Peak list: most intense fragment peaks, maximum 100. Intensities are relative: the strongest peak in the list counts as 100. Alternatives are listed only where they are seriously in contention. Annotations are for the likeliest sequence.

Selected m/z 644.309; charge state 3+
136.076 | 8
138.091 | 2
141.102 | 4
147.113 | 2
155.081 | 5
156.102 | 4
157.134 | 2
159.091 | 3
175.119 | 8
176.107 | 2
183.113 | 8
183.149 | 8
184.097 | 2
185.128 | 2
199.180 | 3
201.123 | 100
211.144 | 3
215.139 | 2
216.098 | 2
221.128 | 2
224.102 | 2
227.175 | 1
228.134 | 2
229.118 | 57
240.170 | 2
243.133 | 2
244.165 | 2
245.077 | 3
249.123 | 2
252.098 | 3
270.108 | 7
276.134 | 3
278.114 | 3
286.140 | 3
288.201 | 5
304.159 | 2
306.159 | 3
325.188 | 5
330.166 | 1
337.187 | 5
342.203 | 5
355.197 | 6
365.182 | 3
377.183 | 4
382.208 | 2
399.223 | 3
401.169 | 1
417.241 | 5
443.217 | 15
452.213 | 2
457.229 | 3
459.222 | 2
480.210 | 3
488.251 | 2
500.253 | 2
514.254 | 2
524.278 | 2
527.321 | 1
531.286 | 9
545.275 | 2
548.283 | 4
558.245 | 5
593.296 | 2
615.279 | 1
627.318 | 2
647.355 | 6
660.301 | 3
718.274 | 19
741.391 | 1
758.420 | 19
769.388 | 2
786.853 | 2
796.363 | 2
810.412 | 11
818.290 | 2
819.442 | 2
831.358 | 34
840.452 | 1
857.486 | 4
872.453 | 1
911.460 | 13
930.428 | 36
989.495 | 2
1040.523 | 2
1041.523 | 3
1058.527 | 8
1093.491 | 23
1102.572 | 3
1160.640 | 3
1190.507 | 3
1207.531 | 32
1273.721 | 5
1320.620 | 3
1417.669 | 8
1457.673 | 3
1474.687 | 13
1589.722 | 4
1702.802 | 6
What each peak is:
a2: 201.123
b2: 229.118
y7: 930.428
y6: 831.358
y9: 1207.531
y8: 1093.491
y5: 718.274
y3: 443.217
y12: 1474.687
Y immonium: 136.076
internal-PI-CO: 183.149
y1: 175.119
y11: 1417.669
internal-DGP: 270.108
y14: 1702.802
b3: 342.203
internal-PIN: 325.188
y4: 558.245
internal-GP: 155.081
y13: 1589.722
internal-NYV: 377.183
y10: 1320.620
internal-NY: 278.114
internal-LDG: 286.140
internal-LL-CO: 199.180
internal-LLDG: 399.223
internal-PI: 211.144
y9-NH3: 1190.507
b4: 457.229
y12-NH3: 1457.673
y2: 306.159
internal-IN: 228.134
b5: 514.254
internal-PINY: 488.251
y13-NH3(2+): 786.853
internal-GPIN: 382.208
b6-H2O: 593.296
internal-LL: 227.175
Suggested sequence: DLLDGPINYVIC(+57.02)DHMR
Match probability: 0.99
Matched intensity: 68%; Bond coverage: 14 of 15; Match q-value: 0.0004

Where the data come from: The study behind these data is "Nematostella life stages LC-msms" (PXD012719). Organism: Nematostella vectensis. Proteins were digested with trypsin. Instrument for these spectra: Q Exactive. Peaks come from MaxQuant's processed lists, in which most multiply charged fragments are given as 1+.